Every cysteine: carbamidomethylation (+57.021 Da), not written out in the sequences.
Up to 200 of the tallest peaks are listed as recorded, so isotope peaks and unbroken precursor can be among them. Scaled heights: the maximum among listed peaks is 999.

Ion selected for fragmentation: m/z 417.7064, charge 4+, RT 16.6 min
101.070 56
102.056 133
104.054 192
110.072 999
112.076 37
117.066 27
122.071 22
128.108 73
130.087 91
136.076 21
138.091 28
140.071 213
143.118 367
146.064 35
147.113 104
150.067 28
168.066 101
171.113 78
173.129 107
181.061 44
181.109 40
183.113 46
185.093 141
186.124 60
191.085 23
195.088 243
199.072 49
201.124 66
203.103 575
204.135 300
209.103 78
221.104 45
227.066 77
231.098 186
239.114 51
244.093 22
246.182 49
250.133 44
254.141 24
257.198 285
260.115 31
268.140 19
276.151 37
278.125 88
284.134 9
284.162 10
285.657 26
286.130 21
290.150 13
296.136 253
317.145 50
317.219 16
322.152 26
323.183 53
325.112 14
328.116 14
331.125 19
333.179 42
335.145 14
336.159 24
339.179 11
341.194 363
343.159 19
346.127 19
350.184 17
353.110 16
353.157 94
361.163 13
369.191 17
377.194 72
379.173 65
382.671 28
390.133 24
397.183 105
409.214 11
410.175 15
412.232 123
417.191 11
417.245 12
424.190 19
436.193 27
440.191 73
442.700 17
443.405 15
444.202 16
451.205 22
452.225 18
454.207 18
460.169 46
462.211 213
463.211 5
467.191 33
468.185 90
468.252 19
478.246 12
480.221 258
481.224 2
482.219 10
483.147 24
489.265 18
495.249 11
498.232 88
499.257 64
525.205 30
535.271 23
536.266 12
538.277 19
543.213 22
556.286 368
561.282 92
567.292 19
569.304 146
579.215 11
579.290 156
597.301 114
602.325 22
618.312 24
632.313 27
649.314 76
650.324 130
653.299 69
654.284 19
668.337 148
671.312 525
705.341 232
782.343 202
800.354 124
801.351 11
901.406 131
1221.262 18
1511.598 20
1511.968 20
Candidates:
- TGHTTVAVTEDGSAHGK (0.99)
Modified residues: none
Formula: C68H110N22O27
Calculated monoisotopic mass: 1666.7911 Da
Precursor error: +3.2 ppm
Intensity explained: 69%
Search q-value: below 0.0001
Protein match: IMP dehydrogenase (FUT82_03890, A0A0B7H1R5)
Residues: 126-142
Measured neutral mass: 1666.796 Da
Residues the ladder does not order: T1-H3
Interpreted peaks: 147.113 (y1+) | 204.135 (y2+) | 341.194 (y3+) | 412.232 (y4+) | 250.133 (y5++) | 556.286 (y6+) | 671.312 (y7+) | 336.159 (y7++) | 800.354 (y8+) | 901.406 (y9+) | 451.205 (y9++) | 296.136 (b3+) | 397.183 (b4+) | 498.232 (b5+) | 597.301 (b6+) | 668.337 (b7+) | 130.087 (y1-NH3+) | 186.124 (y2-H2O+) | 323.183 (y3-H2O+) | 538.277 (y6-H2O+) | 653.299 (y7-H2O+) | 654.284 (y7-NH3+) | 782.343 (y8-H2O+) | 278.125 (b3-H2O+) | 379.173 (b4-H2O+) | 480.221 (b5-H2O+) | 579.290 (b6-H2O+) | 290.150 (b6-H2O++) | 650.324 (b7-H2O+) | 268.140 (a3+) | 369.191 (a4+) | 569.304 (a6+) | 143.118 (internal VA-CO) | 171.113 (internal VA) | 173.129 (internal TV-CO) | 181.109 (internal AH-CO) | 183.113 (internal TV-H2O) | 185.093 (internal TT-H2O) | 195.088 (internal GH) | 201.124 (internal TV) | 203.103 (internal TT) | 209.103 (internal AH) | 221.104 (internal HT-H2O) | 231.098 (internal TE) | 239.114 (internal HT) | 328.116 (internal TED-H2O) | 331.125 (internal DGSA) | 346.127 (internal TED) | 353.157 (internal GSAH) | 102.056 (immonium E) | 110.072 (immonium H) | 481.224 (b5-H2O+ isotope) | 801.351 (y8+ isotope)

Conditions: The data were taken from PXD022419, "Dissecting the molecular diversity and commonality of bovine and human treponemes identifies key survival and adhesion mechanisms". Conditions of this sample: material: cell pellet. Protein digestion was performed with trypsin. Recorded on Q Exactive.